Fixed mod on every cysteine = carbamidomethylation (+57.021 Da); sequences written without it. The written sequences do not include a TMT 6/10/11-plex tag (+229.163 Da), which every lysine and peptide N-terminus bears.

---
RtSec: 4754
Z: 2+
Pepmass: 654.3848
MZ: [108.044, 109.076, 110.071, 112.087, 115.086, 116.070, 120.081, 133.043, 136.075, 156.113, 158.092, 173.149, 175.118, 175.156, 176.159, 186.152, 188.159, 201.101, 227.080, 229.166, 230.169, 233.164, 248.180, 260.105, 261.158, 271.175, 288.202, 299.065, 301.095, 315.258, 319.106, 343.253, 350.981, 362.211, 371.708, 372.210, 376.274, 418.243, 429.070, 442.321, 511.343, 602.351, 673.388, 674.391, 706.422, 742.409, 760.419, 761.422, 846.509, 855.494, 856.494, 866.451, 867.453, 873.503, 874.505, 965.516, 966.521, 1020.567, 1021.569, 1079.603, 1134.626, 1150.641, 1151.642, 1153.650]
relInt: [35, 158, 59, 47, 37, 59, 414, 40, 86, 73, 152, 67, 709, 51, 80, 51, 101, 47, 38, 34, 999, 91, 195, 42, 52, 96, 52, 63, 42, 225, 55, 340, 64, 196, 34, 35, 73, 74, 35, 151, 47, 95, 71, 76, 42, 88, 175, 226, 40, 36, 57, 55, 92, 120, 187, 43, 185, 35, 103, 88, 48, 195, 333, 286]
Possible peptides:
1) LVCASLFLR: 99%
PTMs: only the fixed ones; Intensity explained: 52%; Bond coverage: 8 of 8; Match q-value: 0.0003; Protein match: RAS protein activator like-3 (Rasal3, Q8C2K5); Location: 629-637; Protein's organism: Mus musculus; Measured neutral mass: 1306.755 Da; Order not fixed by the main ion series: none
Labelled peaks: R-17 immonium at 112.087, F immonium at 120.081, C(cam) immonium at 133.043, y1-17 at 158.092, y1 at 175.118, tag ion at 230.169, y2-17 at 271.175, y2 at 288.202, int. CAS-18 at 301.095, a1 at 315.258, int. CAS at 319.106, b1 at 343.253, y3-17 at 418.243, b2 at 442.321, b3 at 602.351, b4 at 673.388, y6 at 706.422, b5-18 at 742.409, b5 at 760.419, b6-18 at 855.494, y7 at 866.451, b6 at 873.503, y8 at 965.516, b7 at 1020.567

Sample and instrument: The sample is from Mus musculus. Recorded for this sample: material: CD4+ T cell blasts; extract: streptavidin affinity purification; mixed: p110δ-AviTag vs control pull-down, unstimulated vs TCR-stimulated. Enzyme used for proteolysis: trypsin. Data were collected with HCD fragmentation on Q Exactive Plus.